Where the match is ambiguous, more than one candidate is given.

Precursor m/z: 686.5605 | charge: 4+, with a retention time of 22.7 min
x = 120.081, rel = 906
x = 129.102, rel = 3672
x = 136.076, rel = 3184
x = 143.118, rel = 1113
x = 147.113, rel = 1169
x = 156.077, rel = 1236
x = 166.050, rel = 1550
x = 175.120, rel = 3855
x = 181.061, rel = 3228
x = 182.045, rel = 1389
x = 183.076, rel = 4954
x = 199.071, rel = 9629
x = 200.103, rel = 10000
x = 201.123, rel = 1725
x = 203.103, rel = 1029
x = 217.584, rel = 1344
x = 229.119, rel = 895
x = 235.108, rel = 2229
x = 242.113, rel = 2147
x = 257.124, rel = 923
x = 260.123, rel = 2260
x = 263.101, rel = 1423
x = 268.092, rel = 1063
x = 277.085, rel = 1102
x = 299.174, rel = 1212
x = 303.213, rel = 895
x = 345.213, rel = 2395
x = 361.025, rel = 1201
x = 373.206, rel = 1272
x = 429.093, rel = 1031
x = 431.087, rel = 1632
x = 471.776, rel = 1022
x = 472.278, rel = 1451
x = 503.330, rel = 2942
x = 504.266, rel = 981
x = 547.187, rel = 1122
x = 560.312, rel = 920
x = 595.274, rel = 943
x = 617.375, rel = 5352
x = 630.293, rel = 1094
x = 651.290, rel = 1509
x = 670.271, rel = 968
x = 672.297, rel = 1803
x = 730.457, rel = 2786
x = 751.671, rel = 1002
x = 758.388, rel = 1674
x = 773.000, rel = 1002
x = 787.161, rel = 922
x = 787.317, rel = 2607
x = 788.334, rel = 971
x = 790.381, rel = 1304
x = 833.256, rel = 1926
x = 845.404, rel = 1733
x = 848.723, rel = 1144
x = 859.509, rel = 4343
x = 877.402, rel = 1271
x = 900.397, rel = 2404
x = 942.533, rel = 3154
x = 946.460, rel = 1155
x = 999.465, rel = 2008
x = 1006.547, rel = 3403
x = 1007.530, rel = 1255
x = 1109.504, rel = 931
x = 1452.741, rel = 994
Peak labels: 175.120 = y1 +R; 303.213 = y2 +K; 503.330 = y4 +SL; 617.375 = y5 +N; 730.457 = y6 +L; 859.509 = y7 +E; 1006.547 = y8 +M(ox); 560.312 = y9++ +L; 790.381 = y14++; 848.723 = y22+++; 200.103 = b2 +AQ; 299.174 = b3 +V; 942.533 = y8-CH4SO; 758.388 = y14-CH4SO++; 183.076 = b2-NH3
Sequences that fit:
- AQVEGEKDM(ox)C(cam)GGC(cam)DALM(ox)ELNSLKR: 90%
Modified residues: oxidation on M9, carbamidomethylation on C10, carbamidomethylation on C13 and oxidation on M17 | Elemental formula: C108H183N33O42S4 | Calculated mass: 2742.2081 Da | Precursor mass error: +1.7 ppm | Intensity explained: 37% | Bond coverage: 11 of 23 | Protein match: Polar tube protein 2 (H312_03393, A0A059EWU7) | Residues: 257-280 | Taxon: Anncaliia algerae | Neutral mass: 2742.213 Da | Stretches of unproven order: A1-Q2, E4-C10, G11-A15, S21-L22

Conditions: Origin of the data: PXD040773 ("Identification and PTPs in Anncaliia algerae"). Origin (species): Anncaliia algerae. Sample details: material: purified polar tubes from germinated spores; extract: total extract: 2.5% SDS with 100 mM DTT. Peptides were generated by digestion with trypsin. Instrument used: Q Exactive HF. Fragmentation used: HCD.